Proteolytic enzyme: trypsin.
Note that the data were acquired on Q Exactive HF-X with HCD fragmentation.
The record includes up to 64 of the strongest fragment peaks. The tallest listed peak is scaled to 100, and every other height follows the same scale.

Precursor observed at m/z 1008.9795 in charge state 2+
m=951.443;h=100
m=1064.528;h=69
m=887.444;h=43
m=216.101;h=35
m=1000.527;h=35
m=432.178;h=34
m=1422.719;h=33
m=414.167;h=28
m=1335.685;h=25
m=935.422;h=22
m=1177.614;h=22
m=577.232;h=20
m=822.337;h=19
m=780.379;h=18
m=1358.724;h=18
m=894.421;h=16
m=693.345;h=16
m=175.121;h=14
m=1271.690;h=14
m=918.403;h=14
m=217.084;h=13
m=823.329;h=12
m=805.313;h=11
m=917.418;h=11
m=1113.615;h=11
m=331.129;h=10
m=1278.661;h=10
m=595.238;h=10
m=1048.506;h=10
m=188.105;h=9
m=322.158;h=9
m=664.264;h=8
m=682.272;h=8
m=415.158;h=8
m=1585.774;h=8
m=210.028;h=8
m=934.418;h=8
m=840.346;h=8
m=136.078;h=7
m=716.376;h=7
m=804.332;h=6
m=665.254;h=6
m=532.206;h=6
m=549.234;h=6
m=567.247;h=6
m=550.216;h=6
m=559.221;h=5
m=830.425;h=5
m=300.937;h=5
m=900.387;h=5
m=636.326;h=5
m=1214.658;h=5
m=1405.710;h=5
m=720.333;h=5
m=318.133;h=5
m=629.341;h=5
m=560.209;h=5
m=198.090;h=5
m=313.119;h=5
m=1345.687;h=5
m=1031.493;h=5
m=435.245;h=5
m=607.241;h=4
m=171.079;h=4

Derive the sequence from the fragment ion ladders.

With m/z 1008.9795 and charge 2+, the precursor has a neutral mass of 2015.944 Da.

y series, read from the C-terminus, beginning at water plus a proton (19.018):
y1 175.121: +156.103 = R
y2 322.158: +147.037 = M(+15.99)
y3 435.245: +113.087 = L/I
y5 636.326: +201.081 = perhaps N + S (order unknown)
y6 693.345: +57.019 = G
y7 780.379: +87.034 = S
y8 894.421: +114.042 = N
y9 951.443: +57.022 = G
y10 1064.528: +113.085 = L/I
y11 1177.614: +113.086 = L/I
y12 1278.661: +101.047 = T
y13 1335.685: +57.024 = G
y14 1422.719: +87.034 = S
y15 1585.774: +163.055 = Y
Remainder from the last y ion to MH+: 431.18 = an unresolved gap

Series: b; read from: N-terminus; start: a proton (1.007):
b2 216.101: +215.094 = perhaps N + T, or Q + S (order unknown)
b3 331.129: +115.028 = D
b4 432.178: +101.049 = T
b5 595.238: +163.060 = Y
b6 682.272: +87.034 = S
b8 840.346: +158.074 = perhaps A + S, or G + T (order unknown)

Partial sequence: <215.094>DTYSGTLLGNSG<201.081>LM(+15.99)R. Each L may be isoleucine.

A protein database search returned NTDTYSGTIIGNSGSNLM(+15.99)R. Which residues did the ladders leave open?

215.094 Da is NT, whose residues add up to 215.091.
201.081 Da is SN, whose residues add up to 201.075.
Its calculated mass is 2015.922 Da, and the precursor gives 2015.944.

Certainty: 99%
Peaks accounted for: 175.121 is y1 +R; 322.158 is y2 +M(+15.99); 435.245 is y3 +L; 636.326 is y5 +SN; 693.345 is y6 +G; 780.379 is y7 +S; 894.421 is y8 +N; 951.443 is y9 +G; 1064.528 is y10 +I; 1177.614 is y11 +I; 1278.661 is y12 +T; 1335.685 is y13 +G; 1422.719 is y14 +S; 1585.774 is y15 +Y; 216.101 is b2 +NT; 331.129 is b3 +D; 432.178 is b4 +T; 595.238 is b5 +Y; 682.272 is b6 +S; 840.346 is b8 +GT; 629.341 is y6-CH4SO; 716.376 is y7-CH4SO; 830.425 is y8-CH4SO; 887.444 is y9-CH4SO; 934.418 is y9-NH3; 1000.527 is y10-CH4SO; 1113.615 is y11-CH4SO; 1214.658 is y12-CH4SO; 1271.690 is y13-CH4SO; 1358.724 is y14-CH4SO; 198.090 is b2-H2O; 313.119 is b3-H2O; 414.167 is b4-H2O; 577.232 is b5-H2O; 664.264 is b6-H2O; 665.254 is b6-NH3; 822.337 is b8-H2O; 823.329 is b8-NH3; 935.422 is b9-H2O; 1048.506 is b10-H2O; 188.105 is a2; 567.247 is a5; 217.084 is internal TD; 318.133 is internal TDT; 136.078 is Y immonium